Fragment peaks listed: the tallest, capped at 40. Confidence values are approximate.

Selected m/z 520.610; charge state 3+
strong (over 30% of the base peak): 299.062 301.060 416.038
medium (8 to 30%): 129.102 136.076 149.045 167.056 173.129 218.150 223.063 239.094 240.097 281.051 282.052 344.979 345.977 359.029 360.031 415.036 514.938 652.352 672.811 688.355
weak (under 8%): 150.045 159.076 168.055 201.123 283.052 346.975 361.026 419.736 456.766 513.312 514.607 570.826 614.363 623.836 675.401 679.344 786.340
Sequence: QQYDLNALHKTTK, 0.80
Fragment ions:
- y1-H2O, 129.102
- imm(Y), 136.076
- b2-NH3, 240.097
- y8++, 456.766
- y9++, 513.312
- p-H2O+++, 514.607
- p-NH3+++, 514.938
- y10++, 570.826
- y5, 614.363
- y11++, 652.352

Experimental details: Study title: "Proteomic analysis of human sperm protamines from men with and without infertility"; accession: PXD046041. This sample is of Homo sapiens origin. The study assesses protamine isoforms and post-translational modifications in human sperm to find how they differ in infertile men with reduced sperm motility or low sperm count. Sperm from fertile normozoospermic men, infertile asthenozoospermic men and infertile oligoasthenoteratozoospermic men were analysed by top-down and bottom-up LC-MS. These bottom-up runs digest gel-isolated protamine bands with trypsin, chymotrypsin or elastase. Recorded for this sample: material: sperm; extract: acid-extracted protamines, gel bands of protamine 1 and 2. Digestion of the proteins employed trypsin. The peptides were measured on Orbitrap Fusion Lumos.